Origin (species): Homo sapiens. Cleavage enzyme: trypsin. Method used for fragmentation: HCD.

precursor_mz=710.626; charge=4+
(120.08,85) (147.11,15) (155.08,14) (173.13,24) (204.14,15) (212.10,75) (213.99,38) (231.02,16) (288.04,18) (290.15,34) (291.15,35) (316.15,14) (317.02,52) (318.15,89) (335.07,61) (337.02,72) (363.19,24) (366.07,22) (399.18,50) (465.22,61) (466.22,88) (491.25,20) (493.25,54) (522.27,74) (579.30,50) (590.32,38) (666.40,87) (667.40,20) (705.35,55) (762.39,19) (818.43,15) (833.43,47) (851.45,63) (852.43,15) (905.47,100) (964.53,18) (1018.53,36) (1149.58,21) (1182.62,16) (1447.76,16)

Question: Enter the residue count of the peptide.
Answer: 27 amino acid residues.

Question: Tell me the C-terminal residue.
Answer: The residue is lysine (K).

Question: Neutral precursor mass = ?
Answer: Mass (neutral) 2838.475 Da, computed as (m/z − 1.00728) × 4.

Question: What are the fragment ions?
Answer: 147.11 (y1 +K) | 363.19 (y3 +SE) | 491.25 (y4 +Q) | 590.32 (y5 +V) | 705.35 (y6 +D) | 818.43 (y7 +L) | 905.47 (y8 +S) | 1018.53 (y9 +L) | 1149.58 (y10 +M) | 493.25 (b5) | 851.45 (b9) | 964.53 (b10 +I) | 1182.62 (b12 +FA) | 762.39 (b8-18) | 833.43 (b9-18) | 316.15 (internal-SLD) | 120.08 (F immonium)

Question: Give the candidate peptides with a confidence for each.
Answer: AHNAVVTSAIFAPNPSLMLSLDVQSEK, confident

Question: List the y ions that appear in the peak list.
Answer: y1, y3, y4, y5, y6, y7, y8, y9 and y10.